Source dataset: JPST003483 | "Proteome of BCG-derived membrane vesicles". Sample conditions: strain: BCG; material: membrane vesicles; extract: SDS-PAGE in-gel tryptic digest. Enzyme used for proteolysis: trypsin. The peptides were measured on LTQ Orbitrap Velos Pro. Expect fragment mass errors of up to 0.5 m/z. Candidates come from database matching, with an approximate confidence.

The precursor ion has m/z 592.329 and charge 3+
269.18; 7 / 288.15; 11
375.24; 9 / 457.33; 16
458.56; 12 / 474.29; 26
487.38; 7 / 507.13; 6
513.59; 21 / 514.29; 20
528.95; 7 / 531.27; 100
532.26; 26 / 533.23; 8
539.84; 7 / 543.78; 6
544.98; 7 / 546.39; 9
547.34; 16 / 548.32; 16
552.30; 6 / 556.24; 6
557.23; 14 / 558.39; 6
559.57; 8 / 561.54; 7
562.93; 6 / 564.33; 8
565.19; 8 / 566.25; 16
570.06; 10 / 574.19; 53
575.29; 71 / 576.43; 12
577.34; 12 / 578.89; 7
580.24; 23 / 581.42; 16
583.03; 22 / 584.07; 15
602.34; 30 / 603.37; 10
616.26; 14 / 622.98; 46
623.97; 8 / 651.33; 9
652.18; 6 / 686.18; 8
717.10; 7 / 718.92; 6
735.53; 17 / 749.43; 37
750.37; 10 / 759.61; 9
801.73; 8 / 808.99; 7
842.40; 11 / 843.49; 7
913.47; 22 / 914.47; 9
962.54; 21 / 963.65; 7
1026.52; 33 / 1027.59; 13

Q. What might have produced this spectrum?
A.
* ASQEAELLALFAGSVLR (prob. 0.99)

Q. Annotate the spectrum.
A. y5 = 531.27; b12^2 = 622.98; y7 = 749.43; b10 = 1026.52; y6 = 602.34; y5 M+1 = 532.26; y4 = 474.29; y11^2 = 580.24; b9 = 913.47; b15-18^2 = 735.53; b9^2 or y4-17 = 457.33; b6 = 616.26; b10 M+1 = 1027.59; y2 = 288.15; b8 = 842.40; y6 M+1 = 603.37; y7 M+1 = 750.37; b13^2 = 651.33; y7^2 = 375.24; b9 M+1 = 914.47; b3-18 = 269.18; y15^2 = 808.99

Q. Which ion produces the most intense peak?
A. The signal at m/z 531.27 is annotated y5: the last 5 residues (GSVLR), charge 1+.

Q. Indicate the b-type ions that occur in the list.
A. b6, b8, b9, b10, b12 and b13.

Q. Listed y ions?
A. y2, y4, y5, y6, y7, y11 and y15.